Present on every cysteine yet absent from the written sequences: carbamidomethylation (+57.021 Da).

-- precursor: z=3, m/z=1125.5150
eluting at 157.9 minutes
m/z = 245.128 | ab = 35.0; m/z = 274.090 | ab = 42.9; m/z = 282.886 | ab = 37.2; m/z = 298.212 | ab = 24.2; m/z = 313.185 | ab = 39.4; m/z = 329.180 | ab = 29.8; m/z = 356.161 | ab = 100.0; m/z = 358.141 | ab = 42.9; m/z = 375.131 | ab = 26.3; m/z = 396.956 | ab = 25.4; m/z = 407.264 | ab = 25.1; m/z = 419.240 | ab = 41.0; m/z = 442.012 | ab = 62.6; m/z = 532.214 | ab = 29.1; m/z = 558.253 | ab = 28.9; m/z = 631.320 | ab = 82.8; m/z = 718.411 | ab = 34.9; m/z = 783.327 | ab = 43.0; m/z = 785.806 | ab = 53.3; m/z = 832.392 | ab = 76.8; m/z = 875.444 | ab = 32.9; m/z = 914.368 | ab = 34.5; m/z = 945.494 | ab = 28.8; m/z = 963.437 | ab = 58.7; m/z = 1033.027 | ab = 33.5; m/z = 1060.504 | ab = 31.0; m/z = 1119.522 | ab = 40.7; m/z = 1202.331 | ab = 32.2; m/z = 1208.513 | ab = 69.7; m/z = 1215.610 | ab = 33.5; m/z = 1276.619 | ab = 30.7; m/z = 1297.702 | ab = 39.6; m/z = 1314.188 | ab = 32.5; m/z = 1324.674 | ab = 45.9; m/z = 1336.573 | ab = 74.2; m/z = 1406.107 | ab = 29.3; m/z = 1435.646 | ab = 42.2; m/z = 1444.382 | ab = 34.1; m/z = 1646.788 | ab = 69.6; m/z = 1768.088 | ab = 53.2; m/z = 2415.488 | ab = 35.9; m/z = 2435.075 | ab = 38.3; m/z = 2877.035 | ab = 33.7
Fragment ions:
- 356.161: b3
- 631.320: y5
- 832.392: y7
- 1336.573: y11
- 1208.513: y10
- 963.437: y8
- 783.327: b7
- 358.141: int(PEM)
- 1435.646: y12
- 419.240: y3
- 914.368: b8
- 329.180: int(LSQ)
- 558.253: int(PEMLS)
- 375.131: int(MEN)
Call: (pyro)-QLMSNPEMLSQIMENPLVQNMMSNPDLMR [0.90]
Modifications: cyclisation to pyroglutamate on the N-terminus
Molecular formula: C140H232N38O46S6
Calculated mass: 3373.5307 Da
Matched intensity: 41%
Backbone bonds with an ion: 10 of 28
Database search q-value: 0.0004
Species: Sparus aurata
Order taken from the database: Q1-M3, S4-E7, L9-L17, N20-M21, S23-N24, P25-D26, L27-R29

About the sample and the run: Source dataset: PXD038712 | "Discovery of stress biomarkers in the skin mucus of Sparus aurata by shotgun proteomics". The sample analysed here came from Sparus aurata. Sample conditions: material: skin mucus; treatment: hypoxia. Peptides were generated by digestion with trypsin. Which instrument? Q Exactive.